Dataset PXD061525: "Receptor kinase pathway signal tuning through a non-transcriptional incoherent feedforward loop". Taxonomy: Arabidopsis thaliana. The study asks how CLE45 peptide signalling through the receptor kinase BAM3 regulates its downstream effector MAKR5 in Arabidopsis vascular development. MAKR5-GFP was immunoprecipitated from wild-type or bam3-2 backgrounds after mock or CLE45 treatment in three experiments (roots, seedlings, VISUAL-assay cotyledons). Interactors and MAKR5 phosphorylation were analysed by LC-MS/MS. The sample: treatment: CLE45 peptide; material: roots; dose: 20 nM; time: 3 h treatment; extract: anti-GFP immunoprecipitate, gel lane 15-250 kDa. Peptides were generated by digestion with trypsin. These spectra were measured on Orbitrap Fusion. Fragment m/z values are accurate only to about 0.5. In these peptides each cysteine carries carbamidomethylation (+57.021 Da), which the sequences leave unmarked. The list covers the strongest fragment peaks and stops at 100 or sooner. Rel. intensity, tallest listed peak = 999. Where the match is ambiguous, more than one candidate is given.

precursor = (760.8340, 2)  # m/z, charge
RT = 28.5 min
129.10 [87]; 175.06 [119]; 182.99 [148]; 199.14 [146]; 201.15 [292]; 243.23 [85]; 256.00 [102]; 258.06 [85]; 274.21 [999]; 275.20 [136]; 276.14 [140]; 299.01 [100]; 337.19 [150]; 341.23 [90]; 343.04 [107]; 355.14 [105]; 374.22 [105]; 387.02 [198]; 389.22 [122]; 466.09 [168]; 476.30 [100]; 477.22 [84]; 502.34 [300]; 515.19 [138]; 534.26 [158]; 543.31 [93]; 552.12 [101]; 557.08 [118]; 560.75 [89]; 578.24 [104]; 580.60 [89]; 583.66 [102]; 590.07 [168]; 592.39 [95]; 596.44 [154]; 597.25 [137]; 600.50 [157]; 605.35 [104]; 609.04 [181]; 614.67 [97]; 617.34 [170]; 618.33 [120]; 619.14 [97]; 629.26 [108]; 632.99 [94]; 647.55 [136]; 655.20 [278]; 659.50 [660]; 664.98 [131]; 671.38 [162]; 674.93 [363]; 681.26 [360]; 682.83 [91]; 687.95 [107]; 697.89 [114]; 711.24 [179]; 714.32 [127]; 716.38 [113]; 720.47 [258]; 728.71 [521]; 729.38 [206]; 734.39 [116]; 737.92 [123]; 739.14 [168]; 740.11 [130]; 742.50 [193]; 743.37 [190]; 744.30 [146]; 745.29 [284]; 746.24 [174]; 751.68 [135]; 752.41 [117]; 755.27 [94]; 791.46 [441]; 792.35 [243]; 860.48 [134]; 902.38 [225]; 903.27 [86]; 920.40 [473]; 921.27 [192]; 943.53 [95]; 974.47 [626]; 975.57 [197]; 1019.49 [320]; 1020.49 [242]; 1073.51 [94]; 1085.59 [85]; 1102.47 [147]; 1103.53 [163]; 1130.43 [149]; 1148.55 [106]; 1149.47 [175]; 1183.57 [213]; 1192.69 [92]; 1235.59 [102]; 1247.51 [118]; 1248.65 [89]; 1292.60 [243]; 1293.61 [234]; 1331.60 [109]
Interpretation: (ac)-M(ox)DNKNDQDIDVR [firm, 99%]
PTMs: acetylation on the N-terminus and oxidation on M1; Theoretical neutral mass: 1519.6573 Da; Precursor mass error: -2.5 ppm; Explained intensity: 25%; Cleavages seen: 11 of 11; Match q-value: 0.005; Order not shown by the fragments: none
Labelled peaks: 175.06 is y1 | 274.21 is y2 | 389.22 is y3 | 502.34 is y4 | 617.34 is y5 | 745.29 is y6 | 860.48 is y7 | 974.47 is y8 | 1102.47 is y9 | 609.04 is y10^2 | 1331.60 is y11 | 1019.49 is b8 | 1247.51 is b10 | 1085.59 is y9-NH3 | 746.24 is y6 isotope | 975.57 is y8 isotope | 1020.49 is b8 isotope | 1248.65 is b10 isotope